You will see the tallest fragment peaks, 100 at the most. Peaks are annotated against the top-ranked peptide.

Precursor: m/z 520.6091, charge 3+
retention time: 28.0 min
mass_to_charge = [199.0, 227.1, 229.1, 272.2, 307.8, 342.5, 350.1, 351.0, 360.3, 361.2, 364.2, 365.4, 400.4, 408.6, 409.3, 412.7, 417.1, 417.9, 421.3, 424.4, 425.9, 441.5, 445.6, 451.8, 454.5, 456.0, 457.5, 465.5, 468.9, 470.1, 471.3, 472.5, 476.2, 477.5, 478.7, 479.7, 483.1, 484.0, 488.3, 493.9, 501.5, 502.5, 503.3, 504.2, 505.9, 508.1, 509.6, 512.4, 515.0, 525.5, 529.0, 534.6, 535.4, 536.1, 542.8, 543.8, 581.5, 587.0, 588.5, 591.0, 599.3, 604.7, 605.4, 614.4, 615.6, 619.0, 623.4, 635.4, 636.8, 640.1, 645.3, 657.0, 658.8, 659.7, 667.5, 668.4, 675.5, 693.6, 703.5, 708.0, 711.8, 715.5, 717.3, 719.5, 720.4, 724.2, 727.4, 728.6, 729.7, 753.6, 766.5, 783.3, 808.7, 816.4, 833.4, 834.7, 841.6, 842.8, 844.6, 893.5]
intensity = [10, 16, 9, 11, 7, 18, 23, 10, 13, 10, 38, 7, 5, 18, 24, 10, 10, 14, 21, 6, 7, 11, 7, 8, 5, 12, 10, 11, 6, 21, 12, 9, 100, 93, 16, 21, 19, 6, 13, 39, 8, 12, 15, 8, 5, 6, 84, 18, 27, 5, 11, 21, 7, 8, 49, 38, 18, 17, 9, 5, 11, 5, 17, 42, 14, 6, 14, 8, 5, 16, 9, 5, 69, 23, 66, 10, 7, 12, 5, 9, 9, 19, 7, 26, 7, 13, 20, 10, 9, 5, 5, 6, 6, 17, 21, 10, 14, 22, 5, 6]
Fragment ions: {"b2": 227.1, "y2": 272.2, "b5^2": 307.8, "y6^2": 360.3, "b3 or b6^2": 364.2, "y7^2": 417.1, "b7^2": 421.3, "y4": 476.2, "b9^2": 542.8, "y5": 605.4, "b5": 614.4, "y11^2": 667.5, "b12^2": 693.6, "b6": 727.4, "b6 iso1": 728.6, "y7": 833.4}
Top hit: ILHHLINNEGM[Oxidation]PR
Probability: 99%
PTMs: oxidation on M11
Formula: C67H110N22O19S
Mass error: +1.0 ppm
Matched intensity: 27%
Cleavages seen: 8 of 12
Protein: Negative elongation factor B (NELF-B, Q9Y113)
Protein positions: 329-341
Observed mass: 1558.805 Da
Order taken from the database: H3-L5, G10-M11

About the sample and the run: The origin of the sample is Drosophila melanogaster. Formaldehyde-crosslinked nuclear extracts from 12-24 h embryos; tandem IgG and streptavidin affinity purification of tagged baits; on-bead trypsin digestion; C18 StageTip desalting; LC-MS/MS on Orbitrap Velos Pro, Elite or Exploris 480. Conditions of this sample: material: embryo nuclear extract; time: 12 to 24 h embryos; treatment: bait Jarid2; genotype: BioTAP-tagged transgenic line; method: BioTAP-XL affinity purification. Proteins were digested with trypsin. The spectra were recorded with CID fragmentation. Low-resolution MS/MS; allow 0.5 m/z on fragment masses.